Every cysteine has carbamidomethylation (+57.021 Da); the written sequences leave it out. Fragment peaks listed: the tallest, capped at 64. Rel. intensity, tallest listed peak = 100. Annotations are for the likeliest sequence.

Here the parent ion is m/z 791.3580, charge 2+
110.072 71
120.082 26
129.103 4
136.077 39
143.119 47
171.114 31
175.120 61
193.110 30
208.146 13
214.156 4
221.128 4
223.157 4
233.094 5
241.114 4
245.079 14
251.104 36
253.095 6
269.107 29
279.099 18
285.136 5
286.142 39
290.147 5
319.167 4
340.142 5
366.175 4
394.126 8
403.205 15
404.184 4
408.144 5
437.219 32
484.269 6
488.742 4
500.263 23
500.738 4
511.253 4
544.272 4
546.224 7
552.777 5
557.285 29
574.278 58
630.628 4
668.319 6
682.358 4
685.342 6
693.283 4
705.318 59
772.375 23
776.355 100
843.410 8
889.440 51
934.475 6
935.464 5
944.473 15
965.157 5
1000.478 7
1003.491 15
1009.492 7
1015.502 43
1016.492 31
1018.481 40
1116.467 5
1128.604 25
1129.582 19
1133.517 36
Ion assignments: 175.120 (y1 +R), 290.147 (y2 +D), 437.219 (y3 +F), 574.278 (y4 +H), 705.318 (y5 +M), 776.355 (y6 +A), 889.440 (y7 +L), 1018.481 (y8 +E), 1133.517 (y9 +N[Deamidated]), 171.114 (b2 +GL), 286.142 (b3 +D), 693.283 (b6 +YN[Deamidated]E), 1000.478 (y8-H2O), 500.738 (y8-H2O²⁺), 546.224 (b5-H2O), 143.119 (a2), 241.114 (internal MH-CO), 245.079 (internal N[Deamidated]E), 251.104 (internal DY-CO), 269.107 (internal MH), 279.099 (internal DY), 285.136 (internal HF), 394.126 (internal DYN[Deamidated]), 408.144 (internal YN[Deamidated]E), 110.072 (imm H), 120.082 (imm F), 136.077 (imm Y)
Interpretation: GLDYN[Deamidated]ELAMHFDR, 0.99
Formula: C69H100N18O23S
Precursor mass error: +5.4 ppm
Matched intensity: 68%
Bond coverage: 11 of 12

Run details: The specimen is from Homo sapiens. Dissociation method: HCD.